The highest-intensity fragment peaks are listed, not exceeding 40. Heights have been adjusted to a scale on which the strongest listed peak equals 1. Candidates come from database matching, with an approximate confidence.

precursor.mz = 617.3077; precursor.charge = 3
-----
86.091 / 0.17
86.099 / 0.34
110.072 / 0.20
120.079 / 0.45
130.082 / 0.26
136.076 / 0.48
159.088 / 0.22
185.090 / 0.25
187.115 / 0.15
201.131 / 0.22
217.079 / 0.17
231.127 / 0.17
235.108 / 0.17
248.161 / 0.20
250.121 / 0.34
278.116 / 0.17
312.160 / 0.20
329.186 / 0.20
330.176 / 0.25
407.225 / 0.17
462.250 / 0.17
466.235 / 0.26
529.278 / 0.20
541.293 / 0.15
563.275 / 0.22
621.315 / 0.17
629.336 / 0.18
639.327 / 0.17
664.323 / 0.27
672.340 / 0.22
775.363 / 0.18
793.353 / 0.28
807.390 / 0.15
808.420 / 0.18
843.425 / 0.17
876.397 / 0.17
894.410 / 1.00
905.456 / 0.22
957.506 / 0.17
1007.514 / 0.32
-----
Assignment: VDLTLDWLTETSEEAK
Match probability: 90%
Formula: C81H128N18O31
Theoretical neutral mass: 1848.8993 Da
Matched intensity: 35%
Cleavages seen: 5 of 15
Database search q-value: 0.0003
Order not shown by the fragments: V1-W7, S12-K16
Peak identities:
-----
86.091 / 0.17 <n/a>
86.099 / 0.34 <L/I immonium>
110.072 / 0.20 <n/a>
120.079 / 0.45 <n/a>
130.082 / 0.26 <n/a>
136.076 / 0.48 <n/a>
159.088 / 0.22 <n/a>
185.090 / 0.25 <n/a>
187.115 / 0.15 <n/a>
201.131 / 0.22 <n/a>
217.079 / 0.17 <n/a>
231.127 / 0.17 <n/a>
235.108 / 0.17 <n/a>
248.161 / 0.20 <n/a>
250.121 / 0.34 <n/a>
278.116 / 0.17 <n/a>
312.160 / 0.20 <n/a>
329.186 / 0.20 <y3-H2O>
330.176 / 0.25 <n/a>
407.225 / 0.17 <n/a>
462.250 / 0.17 <n/a>
466.235 / 0.26 <n/a>
529.278 / 0.20 <n/a>
541.293 / 0.15 <n/a>
563.275 / 0.22 <y5>
621.315 / 0.17 <n/a>
629.336 / 0.18 <n/a>
639.327 / 0.17 <b6-H2O>
664.323 / 0.27 <y6>
672.340 / 0.22 <n/a>
775.363 / 0.18 <y7-H2O>
793.353 / 0.28 <y7>
807.390 / 0.15 <n/a>
808.420 / 0.18 <n/a>
843.425 / 0.17 <b7>
876.397 / 0.17 <y8-H2O>
894.410 / 1.00 <y8>
905.456 / 0.22 <n/a>
957.506 / 0.17 <n/a>
1007.514 / 0.32 <y9>
-----

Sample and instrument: Species sampled: Homo sapiens. Sample details: material: induced pluripotent stem cells; strain: 32R1-P32. Digest: trypsin. Data acquired on TripleTOF 5600.